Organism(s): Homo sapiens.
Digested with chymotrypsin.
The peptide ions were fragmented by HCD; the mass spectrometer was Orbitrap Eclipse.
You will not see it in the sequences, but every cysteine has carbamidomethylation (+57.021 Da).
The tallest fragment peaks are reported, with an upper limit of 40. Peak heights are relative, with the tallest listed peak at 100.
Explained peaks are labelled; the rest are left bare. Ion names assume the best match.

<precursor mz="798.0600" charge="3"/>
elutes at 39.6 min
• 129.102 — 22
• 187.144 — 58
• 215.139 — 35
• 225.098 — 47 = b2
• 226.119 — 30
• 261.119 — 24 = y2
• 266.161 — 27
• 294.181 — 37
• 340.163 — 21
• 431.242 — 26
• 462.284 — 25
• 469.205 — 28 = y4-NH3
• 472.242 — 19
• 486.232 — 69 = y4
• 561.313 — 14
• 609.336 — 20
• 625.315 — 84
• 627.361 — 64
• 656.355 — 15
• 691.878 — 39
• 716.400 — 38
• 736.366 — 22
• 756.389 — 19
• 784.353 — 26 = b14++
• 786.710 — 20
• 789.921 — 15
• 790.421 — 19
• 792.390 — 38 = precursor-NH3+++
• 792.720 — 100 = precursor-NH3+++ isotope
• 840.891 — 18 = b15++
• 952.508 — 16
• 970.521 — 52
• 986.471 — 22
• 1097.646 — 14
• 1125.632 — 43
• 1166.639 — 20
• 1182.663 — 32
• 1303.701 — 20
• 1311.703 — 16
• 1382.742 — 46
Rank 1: SHPIKNTNDANSCQIIIPQNQ 90%
Molecular formula: C99H162N32O35S
Monoisotopic mass: 2391.1601 Da
Intensity explained: 27%
Backbone bonds with an ion: 5 of 20
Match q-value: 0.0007
Neutral mass: 2391.158 Da